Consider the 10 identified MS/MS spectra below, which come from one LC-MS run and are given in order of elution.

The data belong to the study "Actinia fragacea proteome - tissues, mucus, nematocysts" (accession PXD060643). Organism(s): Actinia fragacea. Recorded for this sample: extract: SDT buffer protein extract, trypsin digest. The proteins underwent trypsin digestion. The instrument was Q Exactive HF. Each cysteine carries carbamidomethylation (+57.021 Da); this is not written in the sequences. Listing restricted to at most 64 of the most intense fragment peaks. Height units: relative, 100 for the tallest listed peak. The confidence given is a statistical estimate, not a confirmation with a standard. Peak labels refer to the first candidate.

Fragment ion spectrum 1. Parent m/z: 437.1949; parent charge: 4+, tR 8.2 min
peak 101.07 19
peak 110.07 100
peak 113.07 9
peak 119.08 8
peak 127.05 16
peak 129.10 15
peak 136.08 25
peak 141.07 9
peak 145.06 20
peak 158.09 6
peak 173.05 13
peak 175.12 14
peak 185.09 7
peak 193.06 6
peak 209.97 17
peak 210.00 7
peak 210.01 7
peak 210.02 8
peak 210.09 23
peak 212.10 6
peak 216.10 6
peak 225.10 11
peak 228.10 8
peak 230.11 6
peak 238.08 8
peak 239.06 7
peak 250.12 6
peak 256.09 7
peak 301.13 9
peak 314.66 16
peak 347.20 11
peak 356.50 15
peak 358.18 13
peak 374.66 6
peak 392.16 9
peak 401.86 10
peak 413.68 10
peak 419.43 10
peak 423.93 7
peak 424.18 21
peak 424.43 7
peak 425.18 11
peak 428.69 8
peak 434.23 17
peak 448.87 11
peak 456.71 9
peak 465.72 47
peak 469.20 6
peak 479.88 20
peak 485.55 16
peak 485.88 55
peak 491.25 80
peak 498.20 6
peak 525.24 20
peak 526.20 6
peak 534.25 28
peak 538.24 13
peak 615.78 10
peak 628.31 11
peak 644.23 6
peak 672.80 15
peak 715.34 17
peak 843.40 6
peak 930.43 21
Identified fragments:
110.07: imm. H
491.25: y5
465.72: y9 2+
534.25: y10 2+
136.08: imm. Y
930.43: y9
145.06: a2
101.07: imm. Q
715.34: y7
434.23: y4
314.66: y6 2+
356.50: y10 3+
672.80: y12 2+
175.12: y1
173.05: b2
358.18: y7 2+
225.10: internal-HS
347.20: y3
448.87: y12 3+
628.31: y6
615.78: y11 2+
456.71: y9-H2O 2+
301.13: internal-YH
256.09: b3-H2O
158.09: y1-NH3
843.40: y8
230.11: internal-TQ
216.10: internal-SQ
212.10: internal-TQ-H2O
Best hit: DGTQNYHSQSHGSATR
Chance of being right: 0.99
Precursor error: -0.5 ppm
Bond coverage: 12 of 15
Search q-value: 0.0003
Observed mass: 1744.750 Da

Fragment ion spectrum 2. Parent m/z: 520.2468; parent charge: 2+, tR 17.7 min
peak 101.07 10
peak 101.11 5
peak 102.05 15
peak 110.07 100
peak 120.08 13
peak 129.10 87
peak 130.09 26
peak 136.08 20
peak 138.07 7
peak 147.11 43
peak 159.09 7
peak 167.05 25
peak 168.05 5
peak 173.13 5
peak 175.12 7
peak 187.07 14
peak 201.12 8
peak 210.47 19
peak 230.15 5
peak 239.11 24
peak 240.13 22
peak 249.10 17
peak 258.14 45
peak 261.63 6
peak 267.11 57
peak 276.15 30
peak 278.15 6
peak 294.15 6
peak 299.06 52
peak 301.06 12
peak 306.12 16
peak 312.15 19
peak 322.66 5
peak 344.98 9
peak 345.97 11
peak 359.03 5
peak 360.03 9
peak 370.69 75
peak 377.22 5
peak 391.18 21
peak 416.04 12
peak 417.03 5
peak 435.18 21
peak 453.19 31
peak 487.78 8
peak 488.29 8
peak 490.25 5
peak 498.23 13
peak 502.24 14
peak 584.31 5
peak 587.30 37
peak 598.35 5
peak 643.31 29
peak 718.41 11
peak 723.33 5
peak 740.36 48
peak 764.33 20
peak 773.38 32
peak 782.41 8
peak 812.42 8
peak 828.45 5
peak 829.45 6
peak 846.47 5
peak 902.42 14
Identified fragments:
110.07: imm. H
129.10: y1-H2O
267.11: b2
258.14: y2-H2O
147.11: y1
587.30: y5
773.38: y6
453.19: b3
276.15: y2
130.09: y1-NH3
239.11: a2
435.18: b3-H2O
391.18: y3
764.33: b6
312.15: internal-PVD
249.10: b2-H2O
102.05: imm. E
902.42: y7
498.23: internal-WPVD
159.09: imm. W
101.11: imm. K
490.25: y4
Best hit: HEWPVDEK
Chance of being right: 0.99
Precursor error: +1.9 ppm
Bond coverage: 7 of 7
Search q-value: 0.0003
Observed mass: 1038.479 Da

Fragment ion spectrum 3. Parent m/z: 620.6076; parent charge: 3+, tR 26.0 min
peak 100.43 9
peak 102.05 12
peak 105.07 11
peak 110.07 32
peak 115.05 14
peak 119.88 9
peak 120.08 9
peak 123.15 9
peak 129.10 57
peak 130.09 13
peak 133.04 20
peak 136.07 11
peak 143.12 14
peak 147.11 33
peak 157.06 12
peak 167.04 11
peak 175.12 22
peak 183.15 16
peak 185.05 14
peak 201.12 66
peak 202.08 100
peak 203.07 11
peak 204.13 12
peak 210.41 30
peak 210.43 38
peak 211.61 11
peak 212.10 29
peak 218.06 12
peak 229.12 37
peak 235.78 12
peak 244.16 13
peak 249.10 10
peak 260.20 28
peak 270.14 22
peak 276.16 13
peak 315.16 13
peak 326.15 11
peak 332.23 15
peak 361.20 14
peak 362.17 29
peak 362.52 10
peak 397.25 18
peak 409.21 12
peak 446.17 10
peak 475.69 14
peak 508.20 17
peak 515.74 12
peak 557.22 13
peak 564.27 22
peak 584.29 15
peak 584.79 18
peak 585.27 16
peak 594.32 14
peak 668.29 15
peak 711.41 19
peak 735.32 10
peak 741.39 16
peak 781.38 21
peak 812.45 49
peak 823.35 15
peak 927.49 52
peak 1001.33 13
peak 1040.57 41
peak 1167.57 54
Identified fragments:
201.12: a2
129.10: y1-H2O
1167.57: y10
229.12: b2
147.11: y1
133.04: imm. C(cam)
584.79: y10 2+ iso1
741.39: y6
584.29: y10 2+
332.23: y3
594.32: y5
130.09: y1-NH3
1001.33: b9-NH3
102.05: imm. E
446.17: b4
120.08: imm. F
Best hit: VEGCSCPNNTFFDGKK
Chance of being right: 0.90
Precursor error: +1.7 ppm
Bond coverage: 7 of 15
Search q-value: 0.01
Observed mass: 1858.801 Da

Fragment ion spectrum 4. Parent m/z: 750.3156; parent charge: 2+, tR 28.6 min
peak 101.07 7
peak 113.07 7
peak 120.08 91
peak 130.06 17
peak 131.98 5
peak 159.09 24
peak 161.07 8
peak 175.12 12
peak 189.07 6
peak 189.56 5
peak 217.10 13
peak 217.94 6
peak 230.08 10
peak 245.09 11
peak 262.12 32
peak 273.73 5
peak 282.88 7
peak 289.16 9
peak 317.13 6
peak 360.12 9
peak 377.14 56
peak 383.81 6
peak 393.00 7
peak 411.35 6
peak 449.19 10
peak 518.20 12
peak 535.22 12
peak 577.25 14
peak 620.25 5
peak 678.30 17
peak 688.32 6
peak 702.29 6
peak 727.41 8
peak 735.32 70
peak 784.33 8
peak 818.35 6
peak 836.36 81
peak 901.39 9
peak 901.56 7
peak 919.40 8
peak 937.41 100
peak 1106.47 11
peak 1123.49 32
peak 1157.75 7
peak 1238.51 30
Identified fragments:
937.41: y8
120.08: imm. F
836.36: y7
735.32: y6
377.14: b3
1123.49: y9
262.12: b2
1238.51: y10
159.09: imm. W
678.30: y5
577.25: y4
175.12: y1
245.09: b2-NH3
1106.47: y9-NH3
230.08: internal-ND
449.19: y3
289.16: y2
360.12: b3-NH3
919.40: y8-H2O
101.07: imm. Q
818.35: y7-H2O
Best hit: FNDWTTGTQCNR
Chance of being right: 0.90
Precursor error: -6.2 ppm
Bond coverage: 10 of 11
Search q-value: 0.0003
Observed mass: 1498.617 Da

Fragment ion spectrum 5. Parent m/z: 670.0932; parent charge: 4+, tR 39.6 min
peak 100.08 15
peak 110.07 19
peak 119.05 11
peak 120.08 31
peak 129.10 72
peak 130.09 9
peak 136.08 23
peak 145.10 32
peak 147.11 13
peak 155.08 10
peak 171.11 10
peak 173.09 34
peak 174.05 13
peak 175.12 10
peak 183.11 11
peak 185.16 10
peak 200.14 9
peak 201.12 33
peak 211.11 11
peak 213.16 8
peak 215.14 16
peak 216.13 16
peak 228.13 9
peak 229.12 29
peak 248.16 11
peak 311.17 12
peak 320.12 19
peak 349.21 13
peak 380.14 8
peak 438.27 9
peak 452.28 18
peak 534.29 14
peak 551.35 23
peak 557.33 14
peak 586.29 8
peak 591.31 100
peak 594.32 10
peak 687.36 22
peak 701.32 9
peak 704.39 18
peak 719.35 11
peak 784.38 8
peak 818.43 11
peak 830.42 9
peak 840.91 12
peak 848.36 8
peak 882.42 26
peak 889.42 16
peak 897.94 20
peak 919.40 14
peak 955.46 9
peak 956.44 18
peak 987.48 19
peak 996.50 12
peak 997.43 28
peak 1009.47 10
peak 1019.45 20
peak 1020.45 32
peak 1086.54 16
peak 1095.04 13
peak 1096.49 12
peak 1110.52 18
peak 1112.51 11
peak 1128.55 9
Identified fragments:
591.31: y6
129.10: y1-H2O
173.09: b2
145.10: a2
120.08: imm. F
136.08: imm. Y
687.36: b7
897.94: y16 2+
110.07: imm. H
987.48: b18 2+
704.39: y7
215.14: internal-LT
889.42: y16-NH3 2+
1086.54: y20-NH3 2+
216.13: internal-SK
534.29: y5
349.21: y3
147.11: y1
1095.04: y20 2+
840.91: y15 2+
311.17: internal-PVN
248.16: y2
818.43: y8
155.08: b2-H2O
171.11: internal-LG
200.14: internal-NL-CO
130.09: y1-NH3
228.13: internal-NL
784.38: y14 2+
Best hit: ATTSKPTPVNLTNHSYFNLGGQTTK
Chance of being right: 0.99
Precursor error: -2.6 ppm
Bond coverage: 13 of 24
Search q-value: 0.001
Observed mass: 2676.344 Da

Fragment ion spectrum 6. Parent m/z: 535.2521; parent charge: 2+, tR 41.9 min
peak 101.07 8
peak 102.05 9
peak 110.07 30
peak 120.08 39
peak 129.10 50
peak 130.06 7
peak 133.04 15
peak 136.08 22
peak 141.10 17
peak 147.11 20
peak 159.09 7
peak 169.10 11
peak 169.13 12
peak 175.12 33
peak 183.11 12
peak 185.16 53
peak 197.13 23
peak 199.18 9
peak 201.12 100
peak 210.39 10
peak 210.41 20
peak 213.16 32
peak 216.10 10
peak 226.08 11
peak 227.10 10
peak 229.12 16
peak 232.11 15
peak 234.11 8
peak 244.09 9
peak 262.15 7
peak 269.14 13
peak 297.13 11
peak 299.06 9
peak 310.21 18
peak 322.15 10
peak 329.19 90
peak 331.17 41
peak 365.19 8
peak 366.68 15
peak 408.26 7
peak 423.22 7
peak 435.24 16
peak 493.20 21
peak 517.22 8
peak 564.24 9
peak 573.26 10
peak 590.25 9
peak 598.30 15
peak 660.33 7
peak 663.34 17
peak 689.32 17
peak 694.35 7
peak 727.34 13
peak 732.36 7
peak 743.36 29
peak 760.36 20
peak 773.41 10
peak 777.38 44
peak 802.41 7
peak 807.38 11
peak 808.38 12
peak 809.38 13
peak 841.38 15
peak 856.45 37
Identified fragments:
201.12: a2
777.38: y6-CH4SO
175.12: y1
136.08: imm. Y
663.34: y5-CH4SO
229.12: b2
435.24: y3
841.38: y6
598.30: y4
727.34: y5
322.15: y2
102.05: imm. E
Best hit: DLNEYLM[Oxidation]R
Chance of being right: 0.99
Precursor error: -1.3 ppm
Bond coverage: 6 of 7
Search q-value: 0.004
Observed mass: 1068.490 Da

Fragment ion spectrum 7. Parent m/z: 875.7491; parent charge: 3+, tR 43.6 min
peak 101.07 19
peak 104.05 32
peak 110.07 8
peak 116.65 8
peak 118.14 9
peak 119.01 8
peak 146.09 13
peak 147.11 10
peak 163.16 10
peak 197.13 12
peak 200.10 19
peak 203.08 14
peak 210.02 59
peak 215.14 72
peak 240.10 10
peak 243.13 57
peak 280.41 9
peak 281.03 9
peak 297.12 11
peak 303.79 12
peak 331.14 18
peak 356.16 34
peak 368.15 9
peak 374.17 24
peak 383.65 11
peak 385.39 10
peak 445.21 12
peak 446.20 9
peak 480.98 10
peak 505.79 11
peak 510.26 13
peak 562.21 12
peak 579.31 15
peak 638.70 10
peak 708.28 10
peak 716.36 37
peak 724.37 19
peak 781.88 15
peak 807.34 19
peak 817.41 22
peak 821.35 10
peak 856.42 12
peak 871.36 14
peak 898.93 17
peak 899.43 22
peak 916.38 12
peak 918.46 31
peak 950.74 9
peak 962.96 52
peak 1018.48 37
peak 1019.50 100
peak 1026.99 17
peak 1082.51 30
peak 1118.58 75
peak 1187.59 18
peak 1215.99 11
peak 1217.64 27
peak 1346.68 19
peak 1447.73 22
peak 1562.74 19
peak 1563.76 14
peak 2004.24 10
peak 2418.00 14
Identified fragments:
1019.50: y9
1118.58: y10
215.14: a2
243.13: b2
962.96: y18 2+
1018.48: y19-NH3 2+
716.36: y6
356.16: b3-H2O
104.05: imm. M
918.46: y8
1082.51: y20-NH3 2+
1217.64: y11
374.17: b3
1447.73: y13
817.41: y7
899.43: y16 2+ iso1
200.10: internal-AQ
101.07: imm. Q
724.37: y13 2+
1346.68: y12
1562.74: y14
331.14: internal-MAQ
1026.99: y19 2+
898.93: y16 2+
781.88: y14 2+
579.31: y5
203.08: internal-MA
510.26: y9 2+
445.21: b4
110.07: imm. H
Best hit: EIMAQQGASFDTEVVTTTHTTTTR
Chance of being right: 0.90
Precursor error: -5.1 ppm
Bond coverage: 16 of 23
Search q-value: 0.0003
Observed mass: 2624.225 Da

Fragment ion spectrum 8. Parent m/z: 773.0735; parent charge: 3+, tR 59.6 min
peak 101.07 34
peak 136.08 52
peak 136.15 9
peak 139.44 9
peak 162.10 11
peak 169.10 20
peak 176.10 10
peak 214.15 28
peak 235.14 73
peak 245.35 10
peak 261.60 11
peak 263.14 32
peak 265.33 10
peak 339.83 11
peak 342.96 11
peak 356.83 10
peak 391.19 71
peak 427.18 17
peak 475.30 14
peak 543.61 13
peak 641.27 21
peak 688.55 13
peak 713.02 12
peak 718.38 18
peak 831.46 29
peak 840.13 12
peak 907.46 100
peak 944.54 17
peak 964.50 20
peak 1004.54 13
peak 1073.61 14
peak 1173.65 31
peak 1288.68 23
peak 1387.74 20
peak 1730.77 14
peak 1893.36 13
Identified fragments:
907.46: y16 2+
235.14: a2
391.19: b3
136.08: imm. Y
101.07: imm. Q
263.14: b2
1173.65: y10
831.46: y7
1288.68: y11
641.27: internal-PAEEVD
169.10: internal-PA
1387.74: y12
718.38: y6
427.18: internal-PAEE
944.54: y8
475.30: y4
Best hit: YVQLPAEEVDTQLLQDATRK
Chance of being right: 0.99
Precursor error: +1.1 ppm
Bond coverage: 10 of 19
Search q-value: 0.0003
Observed mass: 2316.199 Da

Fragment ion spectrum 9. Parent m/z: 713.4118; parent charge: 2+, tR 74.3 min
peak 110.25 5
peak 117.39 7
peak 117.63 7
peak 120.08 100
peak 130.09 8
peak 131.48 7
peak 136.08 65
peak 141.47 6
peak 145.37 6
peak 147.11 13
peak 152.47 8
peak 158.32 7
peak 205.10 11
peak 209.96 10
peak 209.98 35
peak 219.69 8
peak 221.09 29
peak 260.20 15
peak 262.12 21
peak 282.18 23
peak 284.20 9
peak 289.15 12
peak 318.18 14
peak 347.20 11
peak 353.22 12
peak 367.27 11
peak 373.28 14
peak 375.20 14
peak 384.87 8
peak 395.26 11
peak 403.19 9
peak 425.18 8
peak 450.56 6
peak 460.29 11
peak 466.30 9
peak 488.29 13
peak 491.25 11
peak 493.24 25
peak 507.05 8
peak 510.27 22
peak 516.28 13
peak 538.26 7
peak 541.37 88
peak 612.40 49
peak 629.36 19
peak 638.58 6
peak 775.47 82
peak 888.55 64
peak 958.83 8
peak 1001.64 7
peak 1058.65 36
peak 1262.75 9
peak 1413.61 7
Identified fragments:
120.08: imm. F
541.37: y5
775.47: y7
136.08: imm. Y
888.55: y8
612.40: y6
1058.65: y10
221.09: b2
282.18: internal-PAL
510.27: a5
262.12: internal-GFG
260.20: y2
318.18: internal-FGL
375.20: internal-GFGL
373.28: y3
147.11: y1
353.22: internal-APAL
205.10: internal-GF
395.26: internal-PALI
284.20: internal-GLL
403.19: internal-YAPA
1262.75: y12
130.09: y1-NH3
425.18: b4
1001.64: y9
538.26: b5
Best hit: YGFGLLYAPALIK
Chance of being right: 0.99
Precursor error: +1.6 ppm
Bond coverage: 11 of 12
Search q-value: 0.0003
Observed mass: 1424.809 Da

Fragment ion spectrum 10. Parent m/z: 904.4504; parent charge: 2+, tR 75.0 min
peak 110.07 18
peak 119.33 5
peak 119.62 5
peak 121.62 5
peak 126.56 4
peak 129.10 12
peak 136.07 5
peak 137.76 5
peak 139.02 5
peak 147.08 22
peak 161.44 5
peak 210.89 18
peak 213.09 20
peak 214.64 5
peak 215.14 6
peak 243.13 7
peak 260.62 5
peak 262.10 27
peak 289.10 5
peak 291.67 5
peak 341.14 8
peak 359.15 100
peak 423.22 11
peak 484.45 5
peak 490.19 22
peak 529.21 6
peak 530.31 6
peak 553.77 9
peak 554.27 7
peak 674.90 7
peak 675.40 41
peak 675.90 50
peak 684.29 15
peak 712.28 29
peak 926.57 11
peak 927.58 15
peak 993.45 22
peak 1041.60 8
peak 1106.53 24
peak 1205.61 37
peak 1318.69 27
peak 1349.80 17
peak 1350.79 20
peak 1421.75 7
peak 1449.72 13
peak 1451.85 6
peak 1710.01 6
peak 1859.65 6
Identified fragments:
359.15: y3
1205.61: b10
712.28: b5
1318.69: b11
262.10: y2
1106.53: b9
490.19: y4
147.08: y1
993.45: b8
213.09: internal-PD
110.07: imm. H
684.29: a5
1449.72: b12
553.77: b9 2+
341.14: y3-H2O
Best hit: CWDLHPAILVIMPDQ
Chance of being right: 0.99
Precursor error: +3.6 ppm
Bond coverage: 8 of 14
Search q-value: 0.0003
Observed mass: 1806.886 Da